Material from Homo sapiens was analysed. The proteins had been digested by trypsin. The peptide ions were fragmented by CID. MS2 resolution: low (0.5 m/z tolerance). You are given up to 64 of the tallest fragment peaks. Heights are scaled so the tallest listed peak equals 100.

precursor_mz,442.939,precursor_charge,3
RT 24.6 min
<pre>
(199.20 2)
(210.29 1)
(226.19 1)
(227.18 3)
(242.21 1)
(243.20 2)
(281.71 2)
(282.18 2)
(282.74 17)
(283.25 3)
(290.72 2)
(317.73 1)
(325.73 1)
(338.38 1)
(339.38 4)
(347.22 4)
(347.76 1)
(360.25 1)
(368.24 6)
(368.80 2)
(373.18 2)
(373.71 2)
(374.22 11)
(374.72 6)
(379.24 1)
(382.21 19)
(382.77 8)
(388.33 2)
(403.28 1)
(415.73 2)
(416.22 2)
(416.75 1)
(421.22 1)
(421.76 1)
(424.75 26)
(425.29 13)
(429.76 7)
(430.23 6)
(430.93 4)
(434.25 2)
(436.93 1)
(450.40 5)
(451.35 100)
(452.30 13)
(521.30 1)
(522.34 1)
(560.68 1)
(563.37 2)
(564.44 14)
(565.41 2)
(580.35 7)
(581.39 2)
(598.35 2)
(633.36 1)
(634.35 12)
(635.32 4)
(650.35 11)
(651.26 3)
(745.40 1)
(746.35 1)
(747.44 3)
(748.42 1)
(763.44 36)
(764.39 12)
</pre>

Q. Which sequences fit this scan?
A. LQHAAELIK(tmtpro)
Conf.: 0.99

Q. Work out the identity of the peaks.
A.
  451.35 y1
  763.44 b7
  382.21 b7 2+
  282.74 y2 2+
  564.44 y2
  452.30 y1 13C
  764.39 b7 13C
  650.35 b6
  450.40 b4
  339.38 y3 2+
  651.26 b6 13C
  565.41 y2 13C
  373.18 b7-H2O 2+

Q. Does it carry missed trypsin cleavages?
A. Missed sites: 0.

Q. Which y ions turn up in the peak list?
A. y1, y2 and y3.